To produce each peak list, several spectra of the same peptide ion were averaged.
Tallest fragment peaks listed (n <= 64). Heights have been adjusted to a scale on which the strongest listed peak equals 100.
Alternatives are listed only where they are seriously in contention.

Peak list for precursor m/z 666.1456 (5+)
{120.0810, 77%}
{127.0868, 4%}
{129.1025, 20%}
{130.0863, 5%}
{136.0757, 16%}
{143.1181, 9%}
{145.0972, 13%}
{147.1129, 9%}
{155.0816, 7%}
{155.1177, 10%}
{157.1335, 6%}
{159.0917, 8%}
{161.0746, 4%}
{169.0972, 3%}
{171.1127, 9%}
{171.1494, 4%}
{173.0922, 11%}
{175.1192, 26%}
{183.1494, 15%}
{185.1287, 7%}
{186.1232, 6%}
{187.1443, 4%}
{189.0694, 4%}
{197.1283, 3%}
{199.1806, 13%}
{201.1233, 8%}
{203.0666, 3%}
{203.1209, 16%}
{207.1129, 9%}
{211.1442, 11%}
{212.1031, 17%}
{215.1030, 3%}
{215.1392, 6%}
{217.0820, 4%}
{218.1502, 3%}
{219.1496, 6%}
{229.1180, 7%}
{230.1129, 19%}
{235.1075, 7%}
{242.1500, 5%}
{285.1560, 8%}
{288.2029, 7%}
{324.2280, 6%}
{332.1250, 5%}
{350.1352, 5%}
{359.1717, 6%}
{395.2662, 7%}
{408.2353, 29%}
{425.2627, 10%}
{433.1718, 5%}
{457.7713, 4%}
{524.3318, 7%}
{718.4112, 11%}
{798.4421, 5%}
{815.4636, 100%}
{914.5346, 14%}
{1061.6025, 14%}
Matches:
  ATGMTDADFGKPIIAVVN(+0.98)SFTQFVPGHVHLR (very likely)
Elemental formula: C151H232N40O43S | Calculated mass: 3325.6918 Da | Bond coverage: 10 of 30 | Stretches of unproven order: A1-T2, M4-Q22, G26-H27
Peak labels: 120.0810 is Imm-F; 143.1181 is internal-AV-CO; 145.0972 is a2; 155.0816 is b2-H2O; 157.1335 is internal-IA-CO; 161.0746 is internal-GM-CO; 171.1127 is internal-AV; 173.0922 is b2; 175.1192 is y1; 183.1494 is internal-PI-CO; 185.1287 is internal-IA; 186.1232 is internal-GK; 189.0694 is internal-GM; 197.1283 is internal-VP; 203.0666 is internal-N(+0.98)S; 207.1129 is internal-SF-CO; 211.1442 is internal-PI; 212.1031 is b3-H2O; 215.1030 is internal-VN(+0.98); 217.0820 is internal-TD; 230.1129 is b3; 235.1075 is internal-SF; 288.2029 is y2; 324.2280 is internal-PII; 332.1250 is internal-N(+0.98)SF-H2O; 350.1352 is internal-N(+0.98)SF; 395.2662 is internal-PIIA; 408.2353 is y7 2+; 425.2627 is y3; 457.7713 is y8 2+; 524.3318 is y4; 718.4112 is y6; 798.4421 is y7-NH3; 815.4636 is y7; 914.5346 is y8; 1061.6025 is y9

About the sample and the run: Sampled organism(s): Escherichia coli. Fragmentation type: HCD.